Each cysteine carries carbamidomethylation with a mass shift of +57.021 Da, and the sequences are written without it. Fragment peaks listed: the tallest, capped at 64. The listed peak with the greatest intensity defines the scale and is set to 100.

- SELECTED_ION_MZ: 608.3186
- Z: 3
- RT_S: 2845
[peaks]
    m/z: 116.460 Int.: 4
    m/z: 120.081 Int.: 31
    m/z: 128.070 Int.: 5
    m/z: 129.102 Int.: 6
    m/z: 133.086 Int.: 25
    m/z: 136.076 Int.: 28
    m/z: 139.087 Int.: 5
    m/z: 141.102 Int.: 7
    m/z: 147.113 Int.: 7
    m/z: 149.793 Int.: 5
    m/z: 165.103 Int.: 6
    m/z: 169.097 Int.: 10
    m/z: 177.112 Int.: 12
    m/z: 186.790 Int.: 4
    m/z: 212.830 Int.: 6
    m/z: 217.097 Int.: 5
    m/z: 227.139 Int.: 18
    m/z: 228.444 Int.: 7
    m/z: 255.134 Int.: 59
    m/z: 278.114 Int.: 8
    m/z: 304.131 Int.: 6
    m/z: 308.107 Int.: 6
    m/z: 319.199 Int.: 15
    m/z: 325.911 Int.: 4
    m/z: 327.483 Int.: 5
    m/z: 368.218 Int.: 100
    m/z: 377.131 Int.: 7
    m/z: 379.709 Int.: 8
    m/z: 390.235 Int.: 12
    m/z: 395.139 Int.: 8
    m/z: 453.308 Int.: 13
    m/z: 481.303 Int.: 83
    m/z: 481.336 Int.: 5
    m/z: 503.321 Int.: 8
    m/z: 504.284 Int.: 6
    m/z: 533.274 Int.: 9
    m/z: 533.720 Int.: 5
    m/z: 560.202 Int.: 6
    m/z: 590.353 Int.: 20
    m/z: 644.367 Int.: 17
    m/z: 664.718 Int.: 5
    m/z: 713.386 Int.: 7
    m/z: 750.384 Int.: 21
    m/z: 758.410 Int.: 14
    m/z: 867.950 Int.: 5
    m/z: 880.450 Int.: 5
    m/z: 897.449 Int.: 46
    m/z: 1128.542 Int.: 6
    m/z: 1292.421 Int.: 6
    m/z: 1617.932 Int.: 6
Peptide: (+26.02)-VELLYNPAFCSLATAK (very likely)
Mass error: +0.3 ppm; Intensity explained: 77%; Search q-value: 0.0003; Protein: Complement C3 (C3, Q2UVX4); Residues: 863-878; Organism: Bos taurus; Observed mass: 1821.934 Da; Stretches of unproven order: V1-E2, P7-A8, T14-A15
Peak identities:
- b3, 368.218
- b4, 481.303
- b2, 255.134
- y8, 897.449
- imm(F), 120.081
- imm(Y), 136.076
- y7, 750.384
- y6, 590.353
- a2, 227.139
- b5, 644.367
- y3, 319.199
- b6, 758.410
- a4, 453.308
- y4, 390.235
- PA internal, 169.097
- y10++, 533.274
- YN internal, 278.114
- FCS internal, 395.139
- y5, 503.321
- PA-CO internal, 141.102
- FCS-H2O internal, 377.131
- y1, 147.113
- FC internal, 308.107
- LLYN internal, 504.284
- y1-H2O, 129.102

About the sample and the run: The material is from Homo sapiens. Vesicles precipitated from 24 h conditioned medium (vesicle-depleted serum) with ExoQuick-TC, desalted, RIPA lysis, acetone precipitation, reduction/alkylation, trypsin digestion; C18 UHPLC, Q Exactive Plus, positive mode, data-dependent top 10 HCD, label-free MaxQuant quantification. Conditions of this sample: strain: TC-71; material: extracellular vesicles from cell culture medium; health: Ewing sarcoma; medium: IMDM with 10% vesicle-depleted fetal bovine serum; time: 24 h conditioning; extract: RIPA lysate, tryptic digest. The protein sample was treated with trypsin for digestion.